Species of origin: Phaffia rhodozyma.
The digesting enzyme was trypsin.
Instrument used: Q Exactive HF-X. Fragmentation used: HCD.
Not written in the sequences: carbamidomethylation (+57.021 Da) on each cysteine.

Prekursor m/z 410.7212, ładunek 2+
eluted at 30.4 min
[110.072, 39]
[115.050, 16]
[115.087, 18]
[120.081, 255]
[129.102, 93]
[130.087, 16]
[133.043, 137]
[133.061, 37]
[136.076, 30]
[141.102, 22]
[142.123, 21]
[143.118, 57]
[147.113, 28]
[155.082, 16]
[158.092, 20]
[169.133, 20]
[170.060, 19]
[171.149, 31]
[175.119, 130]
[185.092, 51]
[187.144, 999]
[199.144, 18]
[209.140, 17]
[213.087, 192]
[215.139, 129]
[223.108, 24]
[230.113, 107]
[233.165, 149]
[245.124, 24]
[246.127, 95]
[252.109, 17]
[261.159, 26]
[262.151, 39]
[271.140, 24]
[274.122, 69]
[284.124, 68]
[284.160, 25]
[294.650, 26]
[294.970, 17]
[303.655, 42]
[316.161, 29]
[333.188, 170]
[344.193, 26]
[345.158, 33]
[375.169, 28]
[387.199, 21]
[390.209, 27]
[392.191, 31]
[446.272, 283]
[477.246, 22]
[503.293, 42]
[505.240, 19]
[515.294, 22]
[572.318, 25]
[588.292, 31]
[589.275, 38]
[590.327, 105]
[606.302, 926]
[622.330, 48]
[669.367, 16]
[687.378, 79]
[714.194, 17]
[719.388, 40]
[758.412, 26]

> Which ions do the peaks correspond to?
[(175.12, "y1 +R"), (262.15, "y2 +S"), (333.19, "y3 +A"), (446.27, "y4 +L"), (606.30, "y5 +C"), (303.66, "y5^2"), (719.39, "y6 +L"), (215.14, "b2 +TL"), (375.17, "b3 +C"), (158.09, "y1-NH3"), (245.12, "y2-NH3"), (316.16, "y3-NH3"), (588.29, "y5-H2O"), (589.28, "y5-NH3"), (294.65, "y5-H2O^2"), (187.14, "a2"), (246.13, "LC-CO internal"), (274.12, "LC internal"), (345.16, "CLA internal"), (133.04, "imm. C(cam)")]

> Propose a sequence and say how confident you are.
TLCLASR, probability 0.99

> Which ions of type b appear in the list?
b2 and b3.

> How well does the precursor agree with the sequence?
The expected m/z is 410.7209, making the error +0.7 ppm.